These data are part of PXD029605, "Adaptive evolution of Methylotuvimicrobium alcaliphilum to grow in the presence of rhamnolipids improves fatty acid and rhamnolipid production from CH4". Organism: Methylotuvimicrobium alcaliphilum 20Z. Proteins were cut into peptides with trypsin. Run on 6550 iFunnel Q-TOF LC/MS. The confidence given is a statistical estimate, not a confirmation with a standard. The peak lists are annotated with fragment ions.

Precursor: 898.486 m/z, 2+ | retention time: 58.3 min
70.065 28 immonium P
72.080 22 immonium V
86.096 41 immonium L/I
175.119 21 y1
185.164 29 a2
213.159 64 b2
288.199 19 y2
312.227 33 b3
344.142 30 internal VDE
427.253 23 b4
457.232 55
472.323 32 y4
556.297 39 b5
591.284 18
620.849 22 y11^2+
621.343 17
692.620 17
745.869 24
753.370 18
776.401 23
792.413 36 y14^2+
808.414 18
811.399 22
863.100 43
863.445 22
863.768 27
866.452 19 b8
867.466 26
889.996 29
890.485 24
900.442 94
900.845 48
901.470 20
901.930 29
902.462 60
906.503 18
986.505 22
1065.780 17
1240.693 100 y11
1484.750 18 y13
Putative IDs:
1. VLVDEPNVEDTIAILR: 0.99
Mods: none
Explained intensity: 45%
Bonds covered: 8 of 15
From protein: Chaperone protein ClpB (clpB, G4T1Z0)
Protein positions: 336-351
Organism: Methylotuvimicrobium alcaliphilum
Order not fixed by the main ion series: V1-L2, P6-V8, E9-I12, A13-I14